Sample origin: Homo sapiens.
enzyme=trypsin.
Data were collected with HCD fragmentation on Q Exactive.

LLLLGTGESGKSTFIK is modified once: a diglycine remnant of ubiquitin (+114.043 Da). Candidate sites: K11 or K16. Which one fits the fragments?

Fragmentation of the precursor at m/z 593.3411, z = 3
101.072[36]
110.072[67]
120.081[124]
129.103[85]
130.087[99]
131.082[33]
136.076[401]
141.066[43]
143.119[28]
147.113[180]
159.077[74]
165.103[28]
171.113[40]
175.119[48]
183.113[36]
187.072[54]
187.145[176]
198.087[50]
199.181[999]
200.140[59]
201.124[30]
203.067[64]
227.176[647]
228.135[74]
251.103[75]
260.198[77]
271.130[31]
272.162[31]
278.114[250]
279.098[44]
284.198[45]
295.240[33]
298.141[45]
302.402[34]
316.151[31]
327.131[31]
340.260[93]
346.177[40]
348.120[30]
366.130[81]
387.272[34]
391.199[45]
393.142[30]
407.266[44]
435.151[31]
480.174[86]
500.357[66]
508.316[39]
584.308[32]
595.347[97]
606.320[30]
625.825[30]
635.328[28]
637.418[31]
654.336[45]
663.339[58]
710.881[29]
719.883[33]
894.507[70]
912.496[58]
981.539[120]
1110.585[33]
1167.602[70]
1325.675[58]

LLLLGTGESGK[GG]STFIK, with K11 as the site. The observation of y1 at 147.113, y2 at 260.198 and y5 at 595.347 is consistent with K11 and inconsistent with K16.

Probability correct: 99%
Assigned peaks:
120.08 → immonium F
129.10 → y1-H2O
130.09 → y1-NH3
131.08 → int GT-CO
141.07 → int GT-H2O
143.12 → int LG-CO
147.11 → y1
159.08 → int GT
171.11 → int LG
187.07 → int GE
199.18 → a2
227.18 → b2
260.20 → y2
272.16 → int LGT
284.20 → int LLG
340.26 → b3
407.27 → y3
508.32 → y4
584.31 → y10²⁺
595.35 → y5
625.83 → y11-H2O²⁺
654.34 → y12-H2O²⁺
663.34 → y12²⁺
710.88 → y13-H2O²⁺
719.88 → y13²⁺
894.51 → y7
981.54 → y8
1110.59 → y9
1167.60 → y10
1325.68 → y12